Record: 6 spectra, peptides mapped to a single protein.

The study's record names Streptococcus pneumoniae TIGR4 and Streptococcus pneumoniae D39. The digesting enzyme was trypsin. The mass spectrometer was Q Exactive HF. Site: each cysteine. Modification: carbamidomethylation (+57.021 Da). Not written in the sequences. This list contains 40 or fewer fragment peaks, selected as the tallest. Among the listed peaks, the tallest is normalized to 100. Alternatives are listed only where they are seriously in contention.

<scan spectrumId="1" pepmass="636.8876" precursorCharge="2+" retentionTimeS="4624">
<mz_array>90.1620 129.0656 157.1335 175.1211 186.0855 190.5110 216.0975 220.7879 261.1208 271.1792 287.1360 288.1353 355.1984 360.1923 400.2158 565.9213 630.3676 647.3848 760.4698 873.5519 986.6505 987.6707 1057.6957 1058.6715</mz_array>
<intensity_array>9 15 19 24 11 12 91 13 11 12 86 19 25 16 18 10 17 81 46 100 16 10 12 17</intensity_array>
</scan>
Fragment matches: y1 +R at 175.12, y5 at 647.38, y6 +L at 760.47, y7 +L at 873.55, y8 +I at 986.65, y9 +A at 1057.70, b2 +TN at 216.10, b3 +A at 287.14, b4 +I at 400.22, y2-NH3 at 271.18, y5-NH3 at 630.37, internal-NA at 186.09, internal-PY at 261.12, internal-PYV at 360.19
Possible identities:
#1 TNAILLPYVIR 99%

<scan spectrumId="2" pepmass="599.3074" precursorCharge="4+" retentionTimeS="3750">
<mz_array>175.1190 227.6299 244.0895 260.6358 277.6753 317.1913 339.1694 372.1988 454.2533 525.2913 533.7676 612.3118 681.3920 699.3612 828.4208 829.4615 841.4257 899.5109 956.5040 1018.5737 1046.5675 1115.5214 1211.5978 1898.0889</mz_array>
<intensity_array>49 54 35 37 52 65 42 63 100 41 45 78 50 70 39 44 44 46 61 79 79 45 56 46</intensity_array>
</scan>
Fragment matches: y1 +R at 175.12, y3 +AA at 317.19, y4 +H at 454.25, y4++ at 227.63, y5 +A at 525.29, y6 +S at 612.31, y7 +S at 699.36, y12 at 1211.60, b3 +TRN at 372.20, b6 +PIV at 681.39, b8 +FA at 899.51, b9 +F at 1046.57
Possible identities:
#1 TRNPIVFAFHPSAQESSAHAAR 99%

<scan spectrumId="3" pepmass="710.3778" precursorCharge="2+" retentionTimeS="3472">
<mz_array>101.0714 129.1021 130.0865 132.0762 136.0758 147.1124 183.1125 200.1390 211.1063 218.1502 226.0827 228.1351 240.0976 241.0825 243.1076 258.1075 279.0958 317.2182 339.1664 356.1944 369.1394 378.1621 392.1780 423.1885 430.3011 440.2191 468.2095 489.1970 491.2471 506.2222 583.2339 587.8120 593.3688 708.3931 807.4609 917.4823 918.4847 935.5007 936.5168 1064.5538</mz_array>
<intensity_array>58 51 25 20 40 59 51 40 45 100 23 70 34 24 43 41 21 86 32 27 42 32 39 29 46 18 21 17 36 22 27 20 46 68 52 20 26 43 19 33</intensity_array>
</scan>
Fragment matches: y1 +K at 147.11, y2 +A at 218.15, y3 +V at 317.22, y4 +I at 430.30, y5 +Y at 593.37, y6 +D at 708.39, y7 +V at 807.46, y9 +EQ at 1064.55, b2 +LN at 228.14, b3 +Q at 356.19, y1-H2O at 129.10, y1-NH3 at 130.09, y8-NH3 at 918.48, y10-H2O++ at 587.81, b2-NH3 at 211.11, b3-NH3 at 339.17, b4-NH3 at 468.21, a2 at 200.14, internal-QE-H2O at 240.10, internal-NQ at 243.11, internal-QE at 258.11, internal-DY at 279.10, internal-VDYI at 491.25, internal-QVDY at 506.22, imm Q at 101.07, imm Y at 136.08
Possible identities:
#1 LNQEQVDYIVAK 99%

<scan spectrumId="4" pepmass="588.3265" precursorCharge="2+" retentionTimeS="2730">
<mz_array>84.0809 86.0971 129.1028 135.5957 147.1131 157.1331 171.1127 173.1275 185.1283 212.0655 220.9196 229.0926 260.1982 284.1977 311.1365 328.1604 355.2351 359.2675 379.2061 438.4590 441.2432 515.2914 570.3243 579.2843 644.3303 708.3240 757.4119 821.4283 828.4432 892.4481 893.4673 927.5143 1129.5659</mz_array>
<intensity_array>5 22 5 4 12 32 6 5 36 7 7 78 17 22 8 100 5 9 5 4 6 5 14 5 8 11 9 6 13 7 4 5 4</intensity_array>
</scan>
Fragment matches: y1 +K at 147.11, y4 +EM[Oxidation]R at 579.28, y5 +E at 708.32, y6 +L at 821.43, y7 +A at 892.45, b2 +AL at 185.13, b3 +V at 284.20, b4 +A at 355.24, y1-H2O at 129.10, y4-CH4SO at 515.29, a2 at 157.13, imm K-NH3 at 84.08, imm L/I at 86.10
Possible identities:
#1 ALVALEEM[Oxidation]RK 99%

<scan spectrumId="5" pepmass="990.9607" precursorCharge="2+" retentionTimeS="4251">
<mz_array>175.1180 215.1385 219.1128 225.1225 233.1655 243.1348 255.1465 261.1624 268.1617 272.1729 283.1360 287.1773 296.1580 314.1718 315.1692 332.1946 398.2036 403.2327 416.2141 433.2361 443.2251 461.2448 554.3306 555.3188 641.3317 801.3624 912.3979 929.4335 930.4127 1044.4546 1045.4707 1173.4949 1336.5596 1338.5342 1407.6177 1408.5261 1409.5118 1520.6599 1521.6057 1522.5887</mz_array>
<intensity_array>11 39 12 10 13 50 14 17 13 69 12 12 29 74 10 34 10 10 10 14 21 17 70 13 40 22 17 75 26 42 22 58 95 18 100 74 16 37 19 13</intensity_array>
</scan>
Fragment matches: y1 +R at 175.12, y2 +P at 272.17, y6 at 641.33, y7 +C at 801.36, y8 +Q at 929.43, y9 +D at 1044.45, y10 +E at 1173.49, y11 +Y at 1336.56, y12 +A at 1407.62, y13 +L at 1520.66, b2 +EL at 243.13, b3 +A at 314.17, b4 +F at 461.24, y2-NH3 at 255.15, y8-NH3 at 912.40, b2-H2O at 225.12, b3-H2O at 296.16, b4-H2O at 443.23, a2 at 215.14, internal-AF at 219.11, internal-FL-CO at 233.17, internal-FL at 261.16, internal-LAF at 332.19, internal-AFLA at 403.23
Possible identities:
#1 ELAFLAYEDQCSPANPR 99%

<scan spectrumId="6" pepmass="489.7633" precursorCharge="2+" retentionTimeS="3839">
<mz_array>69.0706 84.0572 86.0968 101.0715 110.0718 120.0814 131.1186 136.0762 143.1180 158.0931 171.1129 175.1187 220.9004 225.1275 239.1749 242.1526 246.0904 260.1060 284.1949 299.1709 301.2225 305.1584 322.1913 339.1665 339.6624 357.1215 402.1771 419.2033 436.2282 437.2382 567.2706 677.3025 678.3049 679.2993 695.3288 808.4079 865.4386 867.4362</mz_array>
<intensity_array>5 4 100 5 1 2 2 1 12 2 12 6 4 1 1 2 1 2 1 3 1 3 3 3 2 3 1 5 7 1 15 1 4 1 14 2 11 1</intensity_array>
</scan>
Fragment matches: y1 +R at 175.12, y2 +F at 322.19, y3 +N at 436.23, y4 +M at 567.27, y5 +Q at 695.33, y6 +I at 808.41, y7 +G at 865.44, b2 +IG at 171.11, b3 +I at 284.19, y1-NH3 at 158.09, y2-NH3 at 305.16, y3-NH3 at 419.20, y5-NH3 at 678.30, a2 at 143.12, internal-MN at 246.09, internal-QM at 260.11, internal-GIQ at 299.17, imm L/I at 86.10, imm Q at 101.07, imm F at 120.08
Possible identities:
#1 IGIQMNFR 99%

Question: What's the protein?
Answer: Aldehyde-alcohol dehydrogenase (adhE, A0A0H2ZM56, Streptococcus pneumoniae).

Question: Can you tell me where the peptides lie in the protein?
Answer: ALVALEEMRK (27-36), LNQEQVDYIVAK (37-48), TRNPIVFAFHPSAQESSAHAAR (141-162), TNAILLPYVIR (753-763), IGIQMNFR (819-826), ELAFLAYEDQCSPANPR (841-857).

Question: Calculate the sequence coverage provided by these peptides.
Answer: 80 of 883 residues covered (9%).